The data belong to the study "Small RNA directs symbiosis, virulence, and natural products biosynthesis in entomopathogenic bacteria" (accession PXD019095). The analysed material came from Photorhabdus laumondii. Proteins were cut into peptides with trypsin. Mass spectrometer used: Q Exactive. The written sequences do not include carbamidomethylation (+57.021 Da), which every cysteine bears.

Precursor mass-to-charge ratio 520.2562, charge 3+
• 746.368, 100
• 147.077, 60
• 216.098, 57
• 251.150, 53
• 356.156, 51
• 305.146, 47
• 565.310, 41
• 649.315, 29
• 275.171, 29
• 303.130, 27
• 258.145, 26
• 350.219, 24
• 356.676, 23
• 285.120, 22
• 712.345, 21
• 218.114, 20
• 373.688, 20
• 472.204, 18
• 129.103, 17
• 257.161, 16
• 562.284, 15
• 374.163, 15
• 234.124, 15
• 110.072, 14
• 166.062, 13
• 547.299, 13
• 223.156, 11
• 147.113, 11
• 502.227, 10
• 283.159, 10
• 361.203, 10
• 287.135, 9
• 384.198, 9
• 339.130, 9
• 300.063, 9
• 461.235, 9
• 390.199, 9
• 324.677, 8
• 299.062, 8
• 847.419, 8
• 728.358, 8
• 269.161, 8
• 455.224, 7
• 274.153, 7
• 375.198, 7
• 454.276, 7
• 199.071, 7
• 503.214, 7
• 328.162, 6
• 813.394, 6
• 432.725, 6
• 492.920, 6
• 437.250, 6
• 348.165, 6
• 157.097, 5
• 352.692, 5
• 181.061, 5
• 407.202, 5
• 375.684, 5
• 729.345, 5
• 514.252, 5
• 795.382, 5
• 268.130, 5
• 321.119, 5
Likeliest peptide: LHVSQM(ox)TPSTADQK
Confidence: 0.99
Formula: C64H107N19O24S; Calculated monoisotopic mass: 1557.7457 Da; Error: +0.7 ppm; Backbone bonds with an ion: 12 of 13; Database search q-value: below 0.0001; From protein: Aminopeptidase N (pepN, A0A6L9JHA6); Residues: 463-476; Species: Photorhabdus laumondii; Observed mass: 1557.747 Da; Residues whose order the peaks leave open: L1-H2
Labelled peaks: {"110.07": "immonium H", "129.10": "y1-H2O", "147.11": "y1", "216.10": "int(SQ)", "223.16": "a2", "251.15": "b2", "257.16": "y2-H2O", "258.15": "y2-NH3", "274.15": "b5-H2O++", "275.17": "y2", "283.16": "b5++", "348.17": "b6-NH3++", "350.22": "b3", "356.68": "b6++", "373.69": "y7++", "390.20": "y3", "407.20": "b7++", "437.25": "b4", "461.24": "y4", "472.20": "int(PSTAD)", "514.25": "p-H2O+++", "547.30": "b5-H2O", "562.28": "y5", "565.31": "b5", "649.32": "y6", "712.35": "b6", "728.36": "y7-H2O", "729.35": "y7-NH3", "746.37": "y7", "795.38": "b7-H2O", "813.39": "b7", "847.42": "y8"}